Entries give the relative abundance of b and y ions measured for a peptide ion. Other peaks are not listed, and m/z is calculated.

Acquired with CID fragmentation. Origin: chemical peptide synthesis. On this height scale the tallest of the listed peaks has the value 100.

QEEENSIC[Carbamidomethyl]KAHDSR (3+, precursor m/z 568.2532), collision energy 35
258.1085	4	b2
262.1510	100	y2
293.1406	4	y5++
357.1881	4	y6++
377.1779	7	y3
437.2034	13	y7++
493.7455	9	y8++
514.2368	13	y4
537.2615	16	y9++
585.2739	18	y5
594.2830	38	y10++
658.8042	13	y11++
663.7908	2	b11++
713.3689	67	y6
721.3043	33	b12++
723.3255	20	y12++
787.8468	2	y13++
873.3995	4	y7

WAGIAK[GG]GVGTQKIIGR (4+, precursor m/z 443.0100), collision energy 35
229.6579	8	y4++
232.1404	3	y2
258.1237	11	b2
315.1452	4	b3
324.5381	2	y9+++
345.2245	8	y3
357.7347	6	y6++
371.2057	13	b6++
399.7165	5	b7++
408.2585	4	y7++
424.2578	89	y11+++
428.2292	46	b4
436.7693	6	y8++
447.9369	14	y12+++
449.2507	3	b8++
458.3085	7	y4
477.7614	3	b9++
485.6316	4	y13+++
486.3035	26	y9++
499.2664	19	b5
504.6387	100	y14+++
513.2998	1	b14+++
514.8142	93	y10++
528.2853	50	b10++
532.3070	2	b15+++
586.4035	3	y5
635.8831	5	y11++
656.3621	3	b12++
671.4017	7	y12++

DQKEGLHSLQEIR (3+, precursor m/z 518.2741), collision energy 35
175.1190	5	y1
244.0928	18	b2
288.2030	18	y2
373.2138	5	y6++
404.7010	18	b7++
417.2456	14	y3
441.7432	32	y7++
448.2170	23	b8++
498.2853	9	y8++
501.2303	23	b4
504.7591	14	b9++
526.7960	27	y9++
545.3042	32	y4
568.7884	9	b10++
591.3173	64	y10++
633.3097	23	b11++
655.3647	100	y11++
658.3882	27	y5
671.3359	5	b6
689.8517	5	b12++
745.4203	59	y6
808.3948	5	b7

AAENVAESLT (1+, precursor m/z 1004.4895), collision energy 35
485.2354	5	b5
556.2725	5	b6
685.3151	20	b7
733.3727	2	y7
772.3472	19	b8
862.4153	1	y8
885.4312	100	b9